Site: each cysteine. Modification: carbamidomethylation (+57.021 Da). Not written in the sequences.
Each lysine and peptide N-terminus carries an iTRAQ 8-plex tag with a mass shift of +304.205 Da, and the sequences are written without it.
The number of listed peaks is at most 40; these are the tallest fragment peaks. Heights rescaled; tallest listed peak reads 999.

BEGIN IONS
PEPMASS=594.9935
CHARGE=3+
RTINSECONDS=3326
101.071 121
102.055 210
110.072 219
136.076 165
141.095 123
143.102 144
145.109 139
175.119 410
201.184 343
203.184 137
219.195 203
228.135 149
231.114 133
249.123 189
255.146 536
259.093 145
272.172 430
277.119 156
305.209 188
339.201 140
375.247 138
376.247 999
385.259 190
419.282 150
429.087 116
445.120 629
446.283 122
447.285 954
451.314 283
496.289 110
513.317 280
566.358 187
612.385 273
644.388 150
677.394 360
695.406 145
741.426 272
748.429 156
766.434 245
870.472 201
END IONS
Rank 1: AAFTAFEEVQLPR
Certainty: 0.99
Precursor error: -1.8 ppm
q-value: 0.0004
Protein: Uncharacterized protein RGD1310931_predicted (Ccdc124, A6K9Y9)
Residues: 165-177
Order taken from the database: F3-T4
Fragment assignments: 101.071 is Q immonium, 102.055 is E immonium, 175.119 is y1, 228.135 is int VQ, 231.114 is int FT-H2O, 249.123 is int FT, 255.146 is y2-NH3, 259.093 is int EE, 272.172 is y2, 277.119 is int FE, 305.209 is intact tag, 339.201 is int QLP, 376.247 is b1, 385.259 is y3, 447.285 is b2, 496.289 is y4-NH3, 513.317 is y4, 566.358 is a3, 612.385 is y5, 677.394 is b4-H2O, 695.406 is b4, 741.426 is y6, 748.429 is b5-H2O, 766.434 is b5, 870.472 is y7

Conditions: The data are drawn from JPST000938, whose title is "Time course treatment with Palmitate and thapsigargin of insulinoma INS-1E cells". This sample is of Rattus rattus origin. Protease for the digest: trypsin. The mass spectrometer used was LTQ Orbitrap Velos, with HCD as the fragmentation method.